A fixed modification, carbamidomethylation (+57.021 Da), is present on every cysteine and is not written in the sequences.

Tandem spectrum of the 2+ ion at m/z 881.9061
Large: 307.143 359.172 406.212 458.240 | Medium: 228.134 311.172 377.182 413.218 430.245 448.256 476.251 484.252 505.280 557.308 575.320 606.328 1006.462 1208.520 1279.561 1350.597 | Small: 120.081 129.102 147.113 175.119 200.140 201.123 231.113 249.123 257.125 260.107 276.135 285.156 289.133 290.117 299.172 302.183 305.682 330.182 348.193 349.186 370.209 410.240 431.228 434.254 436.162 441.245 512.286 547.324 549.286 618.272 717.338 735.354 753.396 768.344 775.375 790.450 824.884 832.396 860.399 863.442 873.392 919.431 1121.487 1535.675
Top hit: [+43.0058]-ALGQAASDSSGPEDMKR
Confidence: good, 85%
Molecular formula: C69H115N23O29S
Calculated mass: 1761.7952 Da
Cleavages seen: 14 of 16
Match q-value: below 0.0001
Protein match: BOS complex subunit NOMO1 (Nomo1, Q6GQT9)
Measured neutral mass: 1761.798 Da
Order taken from the database: P12-E13, M15-K16
Fragment assignments: 175.119 -> y1, 200.140 -> a2, 228.134 -> b2, 257.125 -> int(GQA), 285.156 -> b3, 299.172 -> int(LGQ), 370.209 -> int(LGQA), 413.218 -> b4, 434.254 -> y3, 484.252 -> b5, 549.286 -> y4, 768.344 -> y15 2+, 775.375 -> y6, 824.884 -> y16 2+, 832.396 -> y7, 873.392 -> prec-NH3 2+, 919.431 -> y8, 1006.462 -> y9, 1121.487 -> y10, 1208.520 -> y11, 1279.561 -> y12, 1350.597 -> y13, 1535.675 -> y15

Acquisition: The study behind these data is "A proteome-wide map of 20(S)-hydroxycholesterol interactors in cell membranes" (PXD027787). Sample from Mus musculus. Recorded for this sample: strain: NIH3T3; material: cell lysate; extract: biotinylated 20(S)-hydroxycholesterol probe pulldown. The digestion used trypsin. The experiment used HCD for fragmentation.